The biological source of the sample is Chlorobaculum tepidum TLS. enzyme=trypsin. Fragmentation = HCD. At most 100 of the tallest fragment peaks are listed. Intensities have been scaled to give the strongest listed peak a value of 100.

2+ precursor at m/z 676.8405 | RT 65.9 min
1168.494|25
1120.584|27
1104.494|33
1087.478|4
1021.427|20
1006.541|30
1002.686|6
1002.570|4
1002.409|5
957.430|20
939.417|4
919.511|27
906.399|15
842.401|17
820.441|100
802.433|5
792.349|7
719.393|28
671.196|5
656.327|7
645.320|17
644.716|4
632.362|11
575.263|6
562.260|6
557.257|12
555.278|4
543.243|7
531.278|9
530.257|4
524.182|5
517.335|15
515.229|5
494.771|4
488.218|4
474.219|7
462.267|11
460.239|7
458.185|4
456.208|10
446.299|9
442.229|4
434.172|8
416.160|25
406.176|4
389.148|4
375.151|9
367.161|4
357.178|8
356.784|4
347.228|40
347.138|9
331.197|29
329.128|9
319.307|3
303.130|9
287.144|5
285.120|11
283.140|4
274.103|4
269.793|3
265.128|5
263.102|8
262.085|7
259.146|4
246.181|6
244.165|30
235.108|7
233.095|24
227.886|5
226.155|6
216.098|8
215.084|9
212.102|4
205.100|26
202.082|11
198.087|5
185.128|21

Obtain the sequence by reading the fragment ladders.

With a charge of 2+, the precursor at m/z 676.8405 amounts to 1351.666 Da as a neutral molecule.

y ions, from the C-terminus, starting at water plus a proton (19.018):
y2 246.181: +227.163 = perhaps K + V (order unknown)
y3 347.228: +101.047 = T
y4 446.299: +99.071 = V
y5 517.335: +71.036 = A
y6 632.362: +115.027 = D
y7 719.393: +87.031 = S
y8 820.441: +101.048 = T
y9 919.511: +99.070 = V
y10 1006.541: +87.030 = S
y11 1120.584: +114.043 = N
MH+ minus the last y ion: 232.09 = perhaps M + T (order unknown)

b ions in order from the N-terminus, measured from a proton (1.007):
b2 233.095: +232.088 = perhaps M + T (order unknown)
b3 347.138: +114.043 = N
b4 434.172: +87.034 = S

Result: [232.088]NSVTSDAVT[227.163], incomplete where a mass is shown.

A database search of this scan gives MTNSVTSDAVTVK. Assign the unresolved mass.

232.088: MT, 232.088 by calculation
227.163: VK, 227.163 by calculation
Peptide mass: 1351.665 Da (calculated).

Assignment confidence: confident
Peak annotations: 198.087 internal-TN-18; 202.082 internal-NS; 205.100 a2; 215.084 b2-18; 216.098 internal-TN; 233.095 b2; 246.181 y2; 274.103 internal-SDA; 285.120 internal-TNS-18; 303.130 internal-TNS; 329.128 b3-18; 347.138 b3; 347.228 y3; 375.151 internal-TSDA; 406.176 a4; 416.160 b4-18; 434.172 b4; 446.299 y4; 494.771 y10-18(2+); 515.229 b5-18; 517.335 y5; 632.362 y6; 719.393 y7; 802.433 y8-18; 820.441 y8; 919.511 y9; 1006.541 y10; 1120.584 y11